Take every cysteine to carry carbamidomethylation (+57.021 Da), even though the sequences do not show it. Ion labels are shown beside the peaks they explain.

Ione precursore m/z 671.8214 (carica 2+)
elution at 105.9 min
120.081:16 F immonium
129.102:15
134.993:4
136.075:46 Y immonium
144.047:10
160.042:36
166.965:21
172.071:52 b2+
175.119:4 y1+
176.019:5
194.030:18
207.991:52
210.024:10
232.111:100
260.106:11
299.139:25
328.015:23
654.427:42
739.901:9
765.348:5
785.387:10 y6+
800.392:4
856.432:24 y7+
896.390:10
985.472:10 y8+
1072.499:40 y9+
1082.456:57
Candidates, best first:
* GNVSEATYQAFR, confident, 99%
Mods: none | Formula: C58H87N17O20 | Calculated mass: 1341.6313 Da | Precursor error: -2.3 ppm | Matched intensity: 31% | Bonds covered: 6 of 11 | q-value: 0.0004 | Protein match: Alkylhydroperoxidase AhpD domain protein (PP_3639, Q88GS9) | Order taken from the database: G1-N2, T7-F11

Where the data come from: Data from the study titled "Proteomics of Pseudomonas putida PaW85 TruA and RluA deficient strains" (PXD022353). The material is from Pseudomonas putida KT2440. Experimental condition: strain: PaW85 (KT2440 isogenic); material: whole cells; genotype: truA deletion; medium: M9 glucose + casamino acids; time: mid-log phase. Enzymatic digestion was performed using trypsin. Mass spectrometer: LTQ Orbitrap XL.